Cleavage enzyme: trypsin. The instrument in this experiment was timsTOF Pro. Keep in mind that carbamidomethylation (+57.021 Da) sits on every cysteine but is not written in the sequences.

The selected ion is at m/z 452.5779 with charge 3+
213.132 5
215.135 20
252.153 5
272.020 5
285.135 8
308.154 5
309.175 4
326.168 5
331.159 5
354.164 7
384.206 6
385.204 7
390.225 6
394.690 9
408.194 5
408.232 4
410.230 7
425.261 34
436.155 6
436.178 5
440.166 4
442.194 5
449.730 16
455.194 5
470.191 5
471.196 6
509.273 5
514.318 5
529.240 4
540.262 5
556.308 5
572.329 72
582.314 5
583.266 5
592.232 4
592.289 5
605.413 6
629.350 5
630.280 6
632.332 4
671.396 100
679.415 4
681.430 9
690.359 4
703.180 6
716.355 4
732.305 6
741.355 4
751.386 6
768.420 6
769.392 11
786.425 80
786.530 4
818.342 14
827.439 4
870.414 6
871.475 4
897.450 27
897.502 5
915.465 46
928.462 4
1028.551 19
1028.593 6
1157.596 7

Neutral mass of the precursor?
Neutral mass: 1354.712 Da; formula: (m/z − 1.00728) × 3.

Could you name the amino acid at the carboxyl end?
Arginine [R].

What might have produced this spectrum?
1. VVELEDVFHLR | 0.90

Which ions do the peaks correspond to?
425.261: y3
213.132: y3^2
572.329: y4
671.396: y5
786.425: y6
915.465: y7
1028.551: y8
1157.596: y9
408.232: y3-17
768.420: y6-18
769.392: y6-17
385.204: y6-17^2
897.450: y7-18
285.135: internal-FH

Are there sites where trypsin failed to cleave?
None present.

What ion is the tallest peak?
Identity of m/z 671.396: y5 - the last 5 residues (VFHLR), charge 1+.

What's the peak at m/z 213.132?
The peak at m/z 213.132 belongs to y3^2, i.e. the last 3 residues (HLR), charge 2+.

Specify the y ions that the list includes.
y3, y4, y5, y6, y7, y8 and y9.